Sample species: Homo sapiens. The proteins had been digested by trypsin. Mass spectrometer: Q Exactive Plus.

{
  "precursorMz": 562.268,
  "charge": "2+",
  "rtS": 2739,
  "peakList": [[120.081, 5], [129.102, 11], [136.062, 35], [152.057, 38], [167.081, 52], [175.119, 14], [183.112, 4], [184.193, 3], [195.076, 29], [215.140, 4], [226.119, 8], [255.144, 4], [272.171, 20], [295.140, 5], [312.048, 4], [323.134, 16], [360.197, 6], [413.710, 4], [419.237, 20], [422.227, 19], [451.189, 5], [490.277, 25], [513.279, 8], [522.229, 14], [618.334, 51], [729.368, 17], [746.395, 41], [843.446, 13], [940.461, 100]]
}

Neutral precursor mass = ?
1122.521 Da, i.e. (m/z − 1.00728) × 2.

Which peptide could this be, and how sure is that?
LS(ph)PQQAFPR
ID confidence: firm, 99%
Also possible: none

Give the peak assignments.
  120.08 Imm-F
  175.12 y(1)
  183.11 b(2)-H3PO4
  226.12 internal PQ
  255.14 y(2)-NH3
  272.17 y(2)
  413.71 y(7)-NH3^2+
  419.24 y(3)
  422.23 y(7)^2+
  490.28 y(4)
  513.28 precursor-H3PO4^2+
  618.33 y(5)
  729.37 y(6)-NH3
  746.40 y(6)
  843.45 y(7)

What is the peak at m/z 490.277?
The identity of the m/z 490.277 peak is y(4): the last 4 residues (AFPR), charge 1+.